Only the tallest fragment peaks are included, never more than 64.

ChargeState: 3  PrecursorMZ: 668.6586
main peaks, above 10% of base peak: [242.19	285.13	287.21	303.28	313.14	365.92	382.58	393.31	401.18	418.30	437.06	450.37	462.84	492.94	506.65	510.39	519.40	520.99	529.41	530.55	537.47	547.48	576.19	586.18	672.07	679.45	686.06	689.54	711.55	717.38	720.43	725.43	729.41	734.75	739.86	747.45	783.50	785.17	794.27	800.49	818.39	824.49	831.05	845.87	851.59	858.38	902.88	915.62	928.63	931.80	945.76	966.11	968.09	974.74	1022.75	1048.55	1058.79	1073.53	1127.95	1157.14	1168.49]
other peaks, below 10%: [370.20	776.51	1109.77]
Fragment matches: 747.45 = y6; 729.41 = b15++; 945.76 = b10; 303.28 = y2; 530.55 = y9++; 851.59 = b17++; 794.27 = b16++; 418.30 = y3; 915.62 = b18++; 818.39 = y7; 1058.79 = b11; 800.49 = y7-H2O; 520.99 = b11-H2O++; 547.48 = y4
Proposed peptides: {"MGHSFGGATVLQALSEDQR": "firm, 99%"}
Modified residues: none
Formula: C84H134N26O29S
Calculated mass: 2002.9531 Da
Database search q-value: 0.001
Measured neutral mass: 2002.954 Da
Residues whose order the peaks leave open: M1-V10, L14-S15

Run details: This sample is of Mus musculus origin. Digest: trypsin. Measurements were performed with Q Exactive as the instrument. Fragment m/z values are accurate only to about 0.5.